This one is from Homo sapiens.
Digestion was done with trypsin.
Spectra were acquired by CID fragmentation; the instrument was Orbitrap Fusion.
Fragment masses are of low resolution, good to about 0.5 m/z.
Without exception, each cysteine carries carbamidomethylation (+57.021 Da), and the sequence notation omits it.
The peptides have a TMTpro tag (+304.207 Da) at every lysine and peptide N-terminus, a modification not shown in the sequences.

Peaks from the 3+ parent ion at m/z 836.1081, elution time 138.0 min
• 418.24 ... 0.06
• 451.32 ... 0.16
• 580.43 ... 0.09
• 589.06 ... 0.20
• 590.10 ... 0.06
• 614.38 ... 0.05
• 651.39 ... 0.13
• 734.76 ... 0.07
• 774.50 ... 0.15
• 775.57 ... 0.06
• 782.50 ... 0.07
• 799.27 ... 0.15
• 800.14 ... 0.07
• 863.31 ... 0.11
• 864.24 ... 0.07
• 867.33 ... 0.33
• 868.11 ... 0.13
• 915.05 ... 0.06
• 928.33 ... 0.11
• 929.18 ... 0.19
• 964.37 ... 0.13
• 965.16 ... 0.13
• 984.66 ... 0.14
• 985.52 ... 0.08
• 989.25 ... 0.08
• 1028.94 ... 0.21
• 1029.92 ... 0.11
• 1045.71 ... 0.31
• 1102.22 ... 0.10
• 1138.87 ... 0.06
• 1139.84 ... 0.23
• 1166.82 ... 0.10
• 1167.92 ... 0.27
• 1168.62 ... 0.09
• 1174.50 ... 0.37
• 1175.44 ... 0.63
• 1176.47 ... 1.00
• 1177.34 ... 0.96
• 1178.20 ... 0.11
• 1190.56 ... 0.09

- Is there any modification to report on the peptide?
  No reportable modification.

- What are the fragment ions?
  451.32 y1 +K, 580.43 y2 +E, 651.39 y3 +A, 782.50 y4 +M, 867.33 y11++, 418.24 b1 +I, 774.50 b4 +LNE, 1176.47 b7 +MRD, 589.06 b7++, 734.76 b9++ +QY, 799.27 b10++ +E, 863.31 b11++ +Q, 928.33 b12++ +M, 964.37 b13++ +A, 1028.94 b14++ +E, 775.57 b4 13C

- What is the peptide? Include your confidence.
  ILNEMRDQYEQMAEK - 0.99

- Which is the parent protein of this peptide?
  Keratin, type I cytoskeletal 16 (KRT16, P08779), residues 285 to 299.

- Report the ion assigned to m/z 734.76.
  The m/z 734.76 peak is b9++, meaning the first 9 residues (ILNEMRDQY), charge 2+.